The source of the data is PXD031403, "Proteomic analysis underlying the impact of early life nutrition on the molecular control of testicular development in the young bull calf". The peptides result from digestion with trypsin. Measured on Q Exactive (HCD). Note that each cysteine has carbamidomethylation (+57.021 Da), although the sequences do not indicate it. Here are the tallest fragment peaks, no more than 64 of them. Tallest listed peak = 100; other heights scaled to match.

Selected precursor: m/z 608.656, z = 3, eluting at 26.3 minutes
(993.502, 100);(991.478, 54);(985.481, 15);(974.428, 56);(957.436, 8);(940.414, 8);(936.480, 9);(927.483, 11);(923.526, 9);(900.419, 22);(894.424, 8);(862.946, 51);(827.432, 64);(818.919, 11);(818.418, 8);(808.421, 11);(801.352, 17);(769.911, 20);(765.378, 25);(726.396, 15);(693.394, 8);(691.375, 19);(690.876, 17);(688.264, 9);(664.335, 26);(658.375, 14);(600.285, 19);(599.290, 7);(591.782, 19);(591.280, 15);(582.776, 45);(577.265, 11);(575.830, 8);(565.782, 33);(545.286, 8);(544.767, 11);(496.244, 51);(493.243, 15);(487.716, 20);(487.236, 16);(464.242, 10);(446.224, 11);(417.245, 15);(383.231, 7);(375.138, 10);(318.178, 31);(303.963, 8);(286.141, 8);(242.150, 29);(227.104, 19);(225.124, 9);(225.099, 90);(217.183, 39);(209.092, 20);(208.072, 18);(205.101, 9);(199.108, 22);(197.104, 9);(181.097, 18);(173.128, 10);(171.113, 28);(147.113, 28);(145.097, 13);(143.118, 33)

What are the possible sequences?
VADSATEVQHKPTEALK
Assignment confidence: 0.99

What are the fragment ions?
147.113 is y1, 658.375 is y6, 923.526 is y8, 575.830 is y10^2, 690.876 is y12^2, 726.396 is y13^2, 769.911 is y14^2, 827.432 is y15^2, 862.946 is y16^2, 171.113 is b2, 286.141 is b3, 818.418 is y15-H2O^2, 818.919 is y15-NH3^2, 143.118 is a2, 691.375 is y12^2 M+1
Further peaks fit a co-eluting peptide: SHGQDYLVGNK, charge 2, m/z 609.30; its peaks: 225.099 is b2, 318.178 is y3, 417.245 is y4, 688.264 is b6, 693.394 is y6, 801.352 is b7, 808.421 is y7, 900.419 is b8, 936.480 is y8, 957.436 is b9, 993.502 is y9